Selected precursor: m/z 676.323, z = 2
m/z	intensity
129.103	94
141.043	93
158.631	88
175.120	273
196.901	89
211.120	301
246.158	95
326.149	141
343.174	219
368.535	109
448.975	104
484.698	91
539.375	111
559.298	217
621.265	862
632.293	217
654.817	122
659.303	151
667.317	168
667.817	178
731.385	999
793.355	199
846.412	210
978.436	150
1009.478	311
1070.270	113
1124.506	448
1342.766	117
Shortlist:
1. ARDYDATGQQAR	99%
PTMs: none; Elemental formula: C54H86N20O21; Calculated monoisotopic mass: 1350.6276 Da; Bond coverage: 8 of 11; Protein: RuvB-like helicase (LOC113508933, A0A7E5X5W2); Position in protein: 211-222; Protein's organism: Trichoplusia ni; Observed mass: 1350.631 Da; Order taken from the database: A1-R2, A6-T7, G8-Q9
Annotated peaks:
175.120  y1
246.158  y2
559.298  y5
731.385  y7
846.412  y8
1009.478  y9
1124.506  y10
343.174  b3
621.265  b5
793.355  b7
978.436  b9
632.293  y11-NH3++
211.120  b2-NH3
326.149  b3-NH3
667.317  prec-H2O++
667.817  prec-NH3++

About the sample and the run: Species: Trichoplusia ni. Experimental condition: strain: High Five cells; material: purified recombinant human UBR4/KCMF1/CALM1 complex with copurified insect proteins; extract: HisTrap affinity and size-exclusion purification. The proteins underwent trypsin digestion. Precursors were fragmented using HCD; instrument: Orbitrap Exploris 480.